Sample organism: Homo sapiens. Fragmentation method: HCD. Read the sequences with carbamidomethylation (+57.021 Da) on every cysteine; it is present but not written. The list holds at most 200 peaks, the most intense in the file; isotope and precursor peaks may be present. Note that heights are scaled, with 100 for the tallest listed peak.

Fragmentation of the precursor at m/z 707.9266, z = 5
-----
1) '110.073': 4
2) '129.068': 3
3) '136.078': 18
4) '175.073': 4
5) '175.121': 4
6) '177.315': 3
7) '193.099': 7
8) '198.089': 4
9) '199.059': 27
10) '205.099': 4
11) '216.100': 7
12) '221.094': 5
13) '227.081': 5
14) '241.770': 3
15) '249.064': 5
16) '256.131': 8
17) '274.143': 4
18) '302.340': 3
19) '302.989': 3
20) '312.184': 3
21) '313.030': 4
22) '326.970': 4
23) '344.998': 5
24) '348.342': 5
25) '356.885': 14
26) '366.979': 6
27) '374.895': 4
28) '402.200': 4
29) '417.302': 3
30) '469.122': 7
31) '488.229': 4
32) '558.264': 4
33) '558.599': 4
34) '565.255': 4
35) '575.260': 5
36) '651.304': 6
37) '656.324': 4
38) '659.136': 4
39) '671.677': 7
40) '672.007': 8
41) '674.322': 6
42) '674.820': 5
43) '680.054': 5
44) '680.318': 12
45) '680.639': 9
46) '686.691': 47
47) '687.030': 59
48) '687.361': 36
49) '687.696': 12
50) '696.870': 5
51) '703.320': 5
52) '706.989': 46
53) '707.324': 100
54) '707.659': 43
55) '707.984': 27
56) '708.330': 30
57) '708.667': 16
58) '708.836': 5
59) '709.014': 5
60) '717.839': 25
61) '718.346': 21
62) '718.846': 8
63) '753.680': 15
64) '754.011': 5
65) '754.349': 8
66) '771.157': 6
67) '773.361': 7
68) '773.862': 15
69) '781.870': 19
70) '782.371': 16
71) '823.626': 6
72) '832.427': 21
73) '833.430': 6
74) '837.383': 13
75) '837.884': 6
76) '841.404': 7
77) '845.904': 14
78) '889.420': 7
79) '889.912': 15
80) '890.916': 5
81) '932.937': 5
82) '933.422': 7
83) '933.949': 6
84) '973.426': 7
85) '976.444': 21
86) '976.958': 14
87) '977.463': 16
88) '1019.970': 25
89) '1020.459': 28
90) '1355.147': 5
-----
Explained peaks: y1 175.121, y2 312.184, y7 832.427, y11 2+ 674.322, y12 2+ 717.839, y13 2+ 781.870, y14 2+ 845.904, y15 2+ 889.420, y16 2+ 932.937, y17 3+ 651.304, y18 2+ 1019.970, y18 3+ 680.318, y20 3+ 753.680, b2 175.073, b3 274.143, b4 402.200, b10 976.444, y9-NH3 2+ 558.264, y13-NH3 2+ 773.361, y14-NH3 2+ 837.383, b3-H2O 256.131, GY-CO internal 193.099, SQ-H2O internal 198.089, SQ internal 216.100, GY internal 221.094, imm(H) 110.073, imm(Y) 136.078, y11 2+ isotope 674.820, y12 2+ isotope 718.346, y12 2+ 2nd isotope 718.846, y20 3+ isotope 754.011, y20 3+ 2nd isotope 754.349, y13 2+ isotope 782.371, y7 isotope 833.430, y14-NH3 2+ isotope 837.884
Peptide call: SSVQGSSQSQSTLGYSSSSQQSSQYHPSHQAHR
Chance of being right: 0.90
Modified residues: none; Formula: C143H219N49O57; Theoretical neutral mass: 3534.5744 Da; Organism: Homo sapiens; Measured neutral mass: 3534.597 Da